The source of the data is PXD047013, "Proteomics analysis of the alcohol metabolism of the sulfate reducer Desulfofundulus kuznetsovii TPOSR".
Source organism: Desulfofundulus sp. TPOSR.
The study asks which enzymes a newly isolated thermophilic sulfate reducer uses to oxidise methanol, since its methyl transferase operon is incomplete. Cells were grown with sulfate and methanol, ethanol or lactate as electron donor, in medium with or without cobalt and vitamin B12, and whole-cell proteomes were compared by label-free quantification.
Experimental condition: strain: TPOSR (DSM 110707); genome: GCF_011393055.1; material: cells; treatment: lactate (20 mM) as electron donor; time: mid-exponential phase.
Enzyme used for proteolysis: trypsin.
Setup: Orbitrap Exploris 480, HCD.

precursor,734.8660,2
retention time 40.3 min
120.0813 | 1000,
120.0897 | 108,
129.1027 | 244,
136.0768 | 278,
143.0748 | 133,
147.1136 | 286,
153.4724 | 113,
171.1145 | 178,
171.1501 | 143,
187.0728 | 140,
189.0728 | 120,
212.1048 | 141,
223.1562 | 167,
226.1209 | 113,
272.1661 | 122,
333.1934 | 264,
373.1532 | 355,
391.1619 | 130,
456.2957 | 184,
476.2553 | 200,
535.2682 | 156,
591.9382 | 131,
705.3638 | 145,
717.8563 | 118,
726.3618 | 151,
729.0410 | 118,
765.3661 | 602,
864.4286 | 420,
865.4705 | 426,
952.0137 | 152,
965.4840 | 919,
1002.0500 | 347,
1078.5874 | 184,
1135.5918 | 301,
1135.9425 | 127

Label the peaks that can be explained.
147.1136 → y1+ +K
333.1934 → y2+ +W
535.2682 → y4+ +AM
765.3661 → y6+ +TE
864.4286 → y7+ +V
965.4840 → y8+ +T
1135.5918 → y10+ +GL
187.0728 → b2+ +EG
391.1619 → b4+ +FG
129.1027 → y1-H2O+
373.1532 → b4-H2O+
726.3618 → precursor-NH3++
171.1145 → int. GL
120.0813 → immonium F

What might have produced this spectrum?
EGFGLTVTEAMWK
Probability: 0.99
Alternative assignments: n/a

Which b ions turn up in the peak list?
b2 and b4.